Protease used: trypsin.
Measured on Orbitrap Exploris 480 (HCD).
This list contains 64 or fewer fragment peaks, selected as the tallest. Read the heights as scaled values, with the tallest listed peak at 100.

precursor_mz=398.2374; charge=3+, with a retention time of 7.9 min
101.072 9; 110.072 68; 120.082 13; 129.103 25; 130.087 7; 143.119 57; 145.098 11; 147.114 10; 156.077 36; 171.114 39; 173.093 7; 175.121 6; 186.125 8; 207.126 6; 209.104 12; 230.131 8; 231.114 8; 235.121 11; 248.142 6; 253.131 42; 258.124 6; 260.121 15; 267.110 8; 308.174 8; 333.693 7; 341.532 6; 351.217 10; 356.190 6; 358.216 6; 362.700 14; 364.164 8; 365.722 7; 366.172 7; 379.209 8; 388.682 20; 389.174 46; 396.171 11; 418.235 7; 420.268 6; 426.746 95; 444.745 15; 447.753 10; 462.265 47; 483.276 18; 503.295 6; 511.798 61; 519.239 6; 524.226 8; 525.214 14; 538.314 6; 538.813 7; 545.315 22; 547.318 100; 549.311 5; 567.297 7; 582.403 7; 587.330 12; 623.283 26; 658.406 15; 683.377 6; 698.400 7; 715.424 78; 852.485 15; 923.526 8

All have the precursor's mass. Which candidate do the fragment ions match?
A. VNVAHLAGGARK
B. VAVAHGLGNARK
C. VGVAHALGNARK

VAVAHGLGNARK, option B. Matches (b and y ions) = 2 for A, 12 for B and 4 for C.

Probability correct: 99%
Peaks accounted for:
- 147.114: y1
- 545.315: y5
- 658.406: y6
- 715.424: y7
- 358.216: y7++
- 852.485: y8
- 426.746: y8++
- 923.526: y9
- 462.265: y9++
- 511.798: y10++
- 341.532: y10+++
- 547.318: y11++
- 171.114: b2
- 129.103: y1-H2O
- 130.087: y1-NH3
- 698.400: y7-NH3
- 418.235: y8-NH3++
- 143.119: a2
- 209.104: AH internal
- 308.174: VAH internal
- 379.209: AVAH internal
- 110.072: immonium H